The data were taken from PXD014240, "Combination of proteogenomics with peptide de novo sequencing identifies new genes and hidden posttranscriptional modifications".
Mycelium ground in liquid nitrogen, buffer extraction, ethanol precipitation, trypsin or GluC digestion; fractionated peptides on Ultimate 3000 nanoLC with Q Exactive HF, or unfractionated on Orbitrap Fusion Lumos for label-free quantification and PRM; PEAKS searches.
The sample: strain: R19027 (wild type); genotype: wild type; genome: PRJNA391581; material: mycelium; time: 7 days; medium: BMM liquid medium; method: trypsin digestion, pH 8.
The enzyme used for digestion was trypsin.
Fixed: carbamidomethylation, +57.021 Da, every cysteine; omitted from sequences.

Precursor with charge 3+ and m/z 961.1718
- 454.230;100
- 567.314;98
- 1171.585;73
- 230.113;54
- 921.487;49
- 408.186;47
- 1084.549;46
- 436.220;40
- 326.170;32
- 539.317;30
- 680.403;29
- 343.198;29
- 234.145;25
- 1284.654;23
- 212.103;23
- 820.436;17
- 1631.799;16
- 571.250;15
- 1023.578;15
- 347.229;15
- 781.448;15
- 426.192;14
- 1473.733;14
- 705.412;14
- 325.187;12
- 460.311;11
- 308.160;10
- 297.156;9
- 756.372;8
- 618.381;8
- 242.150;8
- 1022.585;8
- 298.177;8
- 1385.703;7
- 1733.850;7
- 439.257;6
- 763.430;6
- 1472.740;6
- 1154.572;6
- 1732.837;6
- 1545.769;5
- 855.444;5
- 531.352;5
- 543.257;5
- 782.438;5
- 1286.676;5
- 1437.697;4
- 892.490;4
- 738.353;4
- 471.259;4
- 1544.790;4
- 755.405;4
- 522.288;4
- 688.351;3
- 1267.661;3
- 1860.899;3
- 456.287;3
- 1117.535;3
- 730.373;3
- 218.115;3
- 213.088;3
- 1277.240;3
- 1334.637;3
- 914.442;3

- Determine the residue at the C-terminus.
  Lysine, symbol K.

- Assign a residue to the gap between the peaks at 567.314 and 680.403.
  Observed difference: 113.089. Matching residue: leucine or isoleucine (L/I). Residue mass: 113.084.

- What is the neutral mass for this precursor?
  2880.494 Da; that is (m/z − 1.00728) times 3.

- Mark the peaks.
  234.145: y2
347.229: y3
460.311: y4
531.352: y5
618.381: y6
705.412: y7
820.436: y8
921.487: y9
1084.549: y10
1171.585: y11
1284.654: y12
1385.703: y13
1472.740: y14
326.170: b3
454.230: b4
567.314: b5
680.403: b6
781.448: b7
1022.585: b9
308.160: b3-H2O
436.220: b4-H2O
763.430: b7-H2O
298.177: a3
539.317: a5
212.103: int(TQ-H2O)
230.113: int(TQ)
242.150: int(QI)
325.187: int(LTQ-H2O)
343.198: int(LTQ)

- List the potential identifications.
  [Gln->pyro-Glu]-QLTQILTQLQTSASTLSYTDSSALLSK
Confidence in the match: firm, 99%
Close rivals: none close

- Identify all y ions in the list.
  y2, y3, y4, y5, y6, y7, y8, y9, y10, y11, y12, y13 and y14.

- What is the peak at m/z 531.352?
  m/z 531.352: y5, the last 5 residues (ALLSK), charge 1+.

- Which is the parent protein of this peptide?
  CSN8/PSMD8/EIF3K domain-containing protein (SMACR_03534, A0A8S9A2V4), residues 5 to 31.